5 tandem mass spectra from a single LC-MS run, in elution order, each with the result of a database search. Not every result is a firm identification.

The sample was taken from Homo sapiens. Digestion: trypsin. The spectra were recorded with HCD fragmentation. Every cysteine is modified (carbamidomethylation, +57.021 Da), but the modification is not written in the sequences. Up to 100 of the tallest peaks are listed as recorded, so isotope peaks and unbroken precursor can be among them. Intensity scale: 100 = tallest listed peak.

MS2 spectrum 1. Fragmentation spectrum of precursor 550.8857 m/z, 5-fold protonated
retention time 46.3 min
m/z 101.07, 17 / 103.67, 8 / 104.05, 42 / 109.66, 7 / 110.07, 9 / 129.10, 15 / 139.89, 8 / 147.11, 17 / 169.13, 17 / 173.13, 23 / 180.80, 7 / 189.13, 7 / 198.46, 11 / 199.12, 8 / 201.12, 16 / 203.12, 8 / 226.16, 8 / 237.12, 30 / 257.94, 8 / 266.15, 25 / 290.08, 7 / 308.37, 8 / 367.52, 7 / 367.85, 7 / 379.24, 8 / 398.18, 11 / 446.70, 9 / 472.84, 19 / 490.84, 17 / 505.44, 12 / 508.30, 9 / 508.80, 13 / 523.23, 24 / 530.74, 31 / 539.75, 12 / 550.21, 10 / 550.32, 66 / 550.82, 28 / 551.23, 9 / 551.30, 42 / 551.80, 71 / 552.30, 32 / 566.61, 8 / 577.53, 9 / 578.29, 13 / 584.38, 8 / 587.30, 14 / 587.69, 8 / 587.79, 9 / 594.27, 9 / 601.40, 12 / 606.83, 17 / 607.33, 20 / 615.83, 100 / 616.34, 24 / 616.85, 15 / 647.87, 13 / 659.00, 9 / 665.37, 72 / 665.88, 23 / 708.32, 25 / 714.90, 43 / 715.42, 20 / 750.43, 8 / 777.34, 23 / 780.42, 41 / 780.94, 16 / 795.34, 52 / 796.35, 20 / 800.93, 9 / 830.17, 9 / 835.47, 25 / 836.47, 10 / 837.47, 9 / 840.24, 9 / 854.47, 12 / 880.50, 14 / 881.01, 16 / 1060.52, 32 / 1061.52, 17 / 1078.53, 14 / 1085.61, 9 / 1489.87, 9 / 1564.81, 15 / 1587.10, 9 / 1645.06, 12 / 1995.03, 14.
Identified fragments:
  147.11 y1 +K
  601.40 y5
  508.30 y9++
  615.83 y11++ +QS
  665.37 y12++ +V
  714.90 y13++ +V
  780.42 y14++ +M
  523.23 b5
  594.27 b6 +A
  708.32 b7 +N
  795.34 b8 +S
  398.18 b8++
  446.70 b9++ +P
  539.75 b11++ +VS
  129.10 y1-H2O
  201.12 y2-NH3
  606.83 y11-H2O++
  607.33 y11-NH3++
  777.34 b8-H2O
  530.74 b11-H2O++
  587.30 b12-H2O++
  587.79 b12-NH3++
  101.07 imm(Q)
  104.05 imm(M)
  110.07 imm(H)
Matches:
1) N[Deamidated]GNHVANSPVSIMVVQSEIGDARRAK | 90%
2) NGN[Deamidated]HVANSPVSIMVVQSEIGDARRAK | 5%

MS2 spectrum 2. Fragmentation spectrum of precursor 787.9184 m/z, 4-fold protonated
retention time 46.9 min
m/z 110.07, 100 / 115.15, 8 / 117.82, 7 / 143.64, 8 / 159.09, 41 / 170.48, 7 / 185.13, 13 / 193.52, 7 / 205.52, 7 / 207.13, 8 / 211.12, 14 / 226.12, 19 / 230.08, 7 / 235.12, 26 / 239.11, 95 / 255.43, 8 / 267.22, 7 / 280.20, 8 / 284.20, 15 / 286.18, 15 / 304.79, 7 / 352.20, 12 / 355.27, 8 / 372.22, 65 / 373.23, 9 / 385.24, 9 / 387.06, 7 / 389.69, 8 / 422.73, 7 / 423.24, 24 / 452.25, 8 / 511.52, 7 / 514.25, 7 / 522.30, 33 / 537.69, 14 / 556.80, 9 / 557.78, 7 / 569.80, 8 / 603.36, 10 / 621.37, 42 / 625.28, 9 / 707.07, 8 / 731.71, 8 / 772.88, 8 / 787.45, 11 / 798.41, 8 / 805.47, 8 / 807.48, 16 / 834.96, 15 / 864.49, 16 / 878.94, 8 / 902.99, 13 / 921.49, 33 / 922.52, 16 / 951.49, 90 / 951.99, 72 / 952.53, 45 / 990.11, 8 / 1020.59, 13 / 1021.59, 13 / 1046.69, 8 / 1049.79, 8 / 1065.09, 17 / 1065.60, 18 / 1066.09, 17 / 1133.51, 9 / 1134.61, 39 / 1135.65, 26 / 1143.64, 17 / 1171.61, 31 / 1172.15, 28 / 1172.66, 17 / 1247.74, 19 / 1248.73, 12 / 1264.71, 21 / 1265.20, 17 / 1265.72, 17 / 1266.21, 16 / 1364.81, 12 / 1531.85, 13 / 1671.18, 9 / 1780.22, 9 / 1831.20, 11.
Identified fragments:
  372.22 y3 +PQK
  951.49 y9
  1171.61 y22++
  239.11 b2 +HT
  352.20 b3 +I
  423.24 b4 +A
  522.30 b5 +V
  621.37 b6 +V
  921.49 b9 +WGG
  1134.61 b11 +VN
  603.36 b6-H2O
  452.25 b9-H2O++
  211.12 a2
  185.13 int(IA)
  207.13 int(PH-CO)
  226.12 int(PQ)
  235.12 int(PH)
  284.20 int(IAV)
  286.18 int(TIA)
  385.24 int(TIAV)
  110.07 imm(H)
  159.09 imm(W)
Matches:
1) HTIAVVWGGVNIPHSPYRVNIGQGSHPQK | 90%

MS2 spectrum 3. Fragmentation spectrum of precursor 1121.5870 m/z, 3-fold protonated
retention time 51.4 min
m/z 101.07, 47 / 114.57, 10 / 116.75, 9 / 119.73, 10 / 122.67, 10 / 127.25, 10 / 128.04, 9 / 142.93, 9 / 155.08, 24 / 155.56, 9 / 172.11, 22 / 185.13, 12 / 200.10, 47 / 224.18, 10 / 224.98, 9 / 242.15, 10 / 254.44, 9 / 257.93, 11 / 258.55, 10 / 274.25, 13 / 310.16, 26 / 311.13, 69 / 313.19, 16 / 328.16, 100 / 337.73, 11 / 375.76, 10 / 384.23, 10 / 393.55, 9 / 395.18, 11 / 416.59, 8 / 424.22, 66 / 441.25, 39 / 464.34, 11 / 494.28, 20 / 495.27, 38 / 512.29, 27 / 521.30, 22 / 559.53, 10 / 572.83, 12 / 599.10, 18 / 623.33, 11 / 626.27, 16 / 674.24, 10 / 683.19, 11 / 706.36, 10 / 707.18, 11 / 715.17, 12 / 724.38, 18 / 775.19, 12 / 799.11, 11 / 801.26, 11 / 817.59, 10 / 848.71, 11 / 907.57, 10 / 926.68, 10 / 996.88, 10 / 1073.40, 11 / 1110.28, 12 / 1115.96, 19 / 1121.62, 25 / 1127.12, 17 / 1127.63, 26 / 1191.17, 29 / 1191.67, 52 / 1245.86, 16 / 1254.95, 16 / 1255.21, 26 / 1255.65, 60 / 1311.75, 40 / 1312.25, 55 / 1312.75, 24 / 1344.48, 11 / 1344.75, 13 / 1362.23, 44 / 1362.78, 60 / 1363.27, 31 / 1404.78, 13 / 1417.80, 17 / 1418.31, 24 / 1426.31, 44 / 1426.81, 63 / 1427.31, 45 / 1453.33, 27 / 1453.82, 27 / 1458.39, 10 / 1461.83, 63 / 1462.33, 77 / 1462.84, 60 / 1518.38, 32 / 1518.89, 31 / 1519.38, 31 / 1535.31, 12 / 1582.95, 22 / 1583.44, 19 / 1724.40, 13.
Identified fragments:
  1255.65 y11
  1362.23 y24++
  200.10 b2 +QA
  328.16 b3 +Q
  441.25 b4 +L
  310.16 b3-H2O
  311.13 b3-NH3
  424.22 b4-NH3
  494.28 b5-H2O
  495.27 b5-NH3
  101.07 a1
  172.11 a2
  384.23 int(AQLA)
Matches:
1) QAQLAQTLQQQEQASQGLRHQVEQLSSSLK | 60%

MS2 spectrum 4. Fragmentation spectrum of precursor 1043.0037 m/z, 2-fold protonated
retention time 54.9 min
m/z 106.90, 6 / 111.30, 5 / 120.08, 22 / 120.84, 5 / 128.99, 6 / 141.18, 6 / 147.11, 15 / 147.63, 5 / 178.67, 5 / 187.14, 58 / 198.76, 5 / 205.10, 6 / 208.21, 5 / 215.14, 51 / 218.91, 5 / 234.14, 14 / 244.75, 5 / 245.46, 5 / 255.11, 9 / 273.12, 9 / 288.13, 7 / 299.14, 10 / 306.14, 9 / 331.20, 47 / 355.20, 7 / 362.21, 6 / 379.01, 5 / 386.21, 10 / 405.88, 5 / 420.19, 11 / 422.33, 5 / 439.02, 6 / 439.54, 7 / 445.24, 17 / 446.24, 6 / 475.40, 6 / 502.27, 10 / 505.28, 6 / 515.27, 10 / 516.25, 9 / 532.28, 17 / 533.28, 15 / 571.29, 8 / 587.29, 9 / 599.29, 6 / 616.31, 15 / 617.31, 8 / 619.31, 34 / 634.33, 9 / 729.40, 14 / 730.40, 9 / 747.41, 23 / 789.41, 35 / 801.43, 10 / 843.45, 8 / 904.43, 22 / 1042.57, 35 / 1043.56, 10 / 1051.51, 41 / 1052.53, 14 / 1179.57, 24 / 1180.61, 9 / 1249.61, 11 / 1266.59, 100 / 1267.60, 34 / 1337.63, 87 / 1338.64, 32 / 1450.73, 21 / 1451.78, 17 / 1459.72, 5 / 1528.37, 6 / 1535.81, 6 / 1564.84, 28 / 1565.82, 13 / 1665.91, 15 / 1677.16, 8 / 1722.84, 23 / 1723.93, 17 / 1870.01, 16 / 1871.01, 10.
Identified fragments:
  147.11 y1 +K
  234.14 y2 +S
  331.20 y3 +P
  445.24 y4 +N
  532.28 y5 +S
  619.31 y6 +S
  789.41 y8 +GL
  904.43 y9 +D
  1051.51 y10 +F
  1179.57 y11 +Q
  1266.59 y12 +S
  1337.63 y13 +A
  1450.73 y14 +L
  1722.84 y17 +GTN
  215.14 b2 +TL
  362.21 b3 +F
  634.33 b6 +GTN
  747.41 b7 +L
  1180.61 b11
  502.27 b5-H2O
  616.31 b6-H2O
  729.40 b7-H2O
  187.14 a2
  205.10 int(FG)
  255.11 int(GTN-H2O)
  273.12 int(GTN)
  299.14 int(SNP)
  306.14 int(FGT)
  386.21 int(GTNL)
  420.19 int(FGTN)
  120.08 imm(F)
  533.28 y5 M+1
  1267.60 y12 M+1
  1338.64 y13 M+1
Matches:
1) TLFGTNLASQFDGLSSNPSK picked at isotope +1 | 90%

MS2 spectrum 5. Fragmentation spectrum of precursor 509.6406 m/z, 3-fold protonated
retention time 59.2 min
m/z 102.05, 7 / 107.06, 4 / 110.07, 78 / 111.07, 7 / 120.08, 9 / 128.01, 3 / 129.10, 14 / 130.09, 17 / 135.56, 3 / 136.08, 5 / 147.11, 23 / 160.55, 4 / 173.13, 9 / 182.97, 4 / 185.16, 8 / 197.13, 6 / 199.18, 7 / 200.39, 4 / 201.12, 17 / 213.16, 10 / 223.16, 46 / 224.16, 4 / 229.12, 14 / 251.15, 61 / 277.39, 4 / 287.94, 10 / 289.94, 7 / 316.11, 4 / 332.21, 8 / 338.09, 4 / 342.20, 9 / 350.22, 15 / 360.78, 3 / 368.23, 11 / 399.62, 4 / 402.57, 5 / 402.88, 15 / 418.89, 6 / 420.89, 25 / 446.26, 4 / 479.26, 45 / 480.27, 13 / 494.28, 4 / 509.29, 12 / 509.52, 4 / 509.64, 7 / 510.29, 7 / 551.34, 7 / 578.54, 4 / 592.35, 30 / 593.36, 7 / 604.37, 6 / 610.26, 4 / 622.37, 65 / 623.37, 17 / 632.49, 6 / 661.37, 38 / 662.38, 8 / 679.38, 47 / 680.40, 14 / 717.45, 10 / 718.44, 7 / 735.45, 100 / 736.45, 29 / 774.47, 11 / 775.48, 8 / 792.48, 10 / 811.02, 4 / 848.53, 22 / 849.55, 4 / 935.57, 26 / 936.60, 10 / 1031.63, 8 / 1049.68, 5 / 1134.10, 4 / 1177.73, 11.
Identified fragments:
  147.11 y1 +K
  622.37 y5
  735.45 y6 +L
  368.23 y6++
  848.53 y7 +I
  935.57 y8 +S
  251.15 b2 +HL
  350.22 b3 +V
  479.26 b4 +E
  592.35 b5 +L
  679.38 b6 +S
  129.10 y1-H2O
  130.09 y1-NH3
  1031.63 y9-NH3
  332.21 b3-H2O
  661.37 b6-H2O
  223.16 a2
  173.13 int(LS-CO)
  185.16 int(LV-CO)
  201.12 int(LS)
  213.16 int(LV)
  229.12 int(VE)
  342.20 int(LVE)
  102.05 imm(E)
  110.07 imm(H)
  120.08 imm(F)
  111.07 imm(H) M+1
  224.16 a2 M+1
  480.27 b4 M+1
  623.37 y5 M+1
  736.45 y6 M+1
Matches:
1) HLVELSILARTFK | 99%